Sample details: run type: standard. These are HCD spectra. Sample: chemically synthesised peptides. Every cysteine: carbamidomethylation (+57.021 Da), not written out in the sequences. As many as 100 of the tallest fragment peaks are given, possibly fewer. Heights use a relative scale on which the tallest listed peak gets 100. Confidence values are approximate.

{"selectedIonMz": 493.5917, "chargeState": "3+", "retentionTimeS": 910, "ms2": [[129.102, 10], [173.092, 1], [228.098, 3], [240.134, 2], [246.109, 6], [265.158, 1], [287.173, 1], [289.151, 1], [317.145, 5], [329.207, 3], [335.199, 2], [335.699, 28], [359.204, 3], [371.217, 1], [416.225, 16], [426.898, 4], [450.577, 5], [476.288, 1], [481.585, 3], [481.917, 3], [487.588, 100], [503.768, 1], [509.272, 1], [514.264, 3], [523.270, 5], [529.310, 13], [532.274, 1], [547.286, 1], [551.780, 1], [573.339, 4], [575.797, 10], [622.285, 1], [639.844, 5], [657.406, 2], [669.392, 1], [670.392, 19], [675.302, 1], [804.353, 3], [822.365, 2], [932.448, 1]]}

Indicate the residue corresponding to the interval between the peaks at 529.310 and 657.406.
The observed gap, 128.096, agrees with the residue mass of lysine (K), 128.095.

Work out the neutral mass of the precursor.
From (m/z − 1.00728) × 3 we get 1477.753 Da.

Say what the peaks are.
359.204 -> y3+ | 416.225 -> y4+ | 529.310 -> y5+ | 265.158 -> y5++ | 657.406 -> y6+ | 329.207 -> y6++ | 503.768 -> y9++ | 547.286 -> y10++ | 575.797 -> y11++ | 639.844 -> y12++ | 426.898 -> y12+++ | 450.577 -> y13+++ | 822.365 -> b8+ | 532.274 -> b10++ | 804.353 -> b8-H2O+ | 932.448 -> b9-H2O+ | 523.270 -> b10-H2O++ | 551.780 -> b11-H2O++ | 173.092 -> a2+ | 487.588 -> precursor-H2O+++

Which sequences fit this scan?
- EAKGSGYEKLGPSR	0.99